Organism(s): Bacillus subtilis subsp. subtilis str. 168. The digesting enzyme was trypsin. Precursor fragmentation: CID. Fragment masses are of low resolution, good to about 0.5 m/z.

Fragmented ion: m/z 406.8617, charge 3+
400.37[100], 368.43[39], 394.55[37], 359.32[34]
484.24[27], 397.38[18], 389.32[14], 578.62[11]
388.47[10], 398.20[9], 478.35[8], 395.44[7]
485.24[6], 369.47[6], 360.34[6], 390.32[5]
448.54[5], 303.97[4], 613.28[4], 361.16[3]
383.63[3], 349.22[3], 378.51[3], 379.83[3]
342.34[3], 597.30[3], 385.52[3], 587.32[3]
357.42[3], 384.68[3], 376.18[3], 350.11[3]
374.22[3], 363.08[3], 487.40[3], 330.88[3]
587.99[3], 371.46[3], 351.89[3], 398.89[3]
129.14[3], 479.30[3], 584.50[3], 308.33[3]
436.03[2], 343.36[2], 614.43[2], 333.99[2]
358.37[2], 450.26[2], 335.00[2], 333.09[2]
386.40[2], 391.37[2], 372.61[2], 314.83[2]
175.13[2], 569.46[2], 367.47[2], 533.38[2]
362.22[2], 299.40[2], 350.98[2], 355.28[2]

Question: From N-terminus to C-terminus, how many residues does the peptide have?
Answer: 10 residues in total.

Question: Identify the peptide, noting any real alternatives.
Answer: DRPDEKESSR
Posterior probability: 0.99
Next best: n/a

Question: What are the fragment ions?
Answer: 349.22: y3+; 359.32: y6-H2O++; 368.43: y6++; 478.35: y4+; 484.24: b4+; 485.24: b4+ 13C; 613.28: b5+

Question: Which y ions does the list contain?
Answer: y3, y4 and y6.

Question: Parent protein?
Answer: Uncharacterized protein YvdC (yvdC, O32263), residues 50 to 59.

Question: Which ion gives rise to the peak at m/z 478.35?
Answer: Peak at m/z 478.35, assigned y4+: the last 4 residues (ESSR), charge 1+.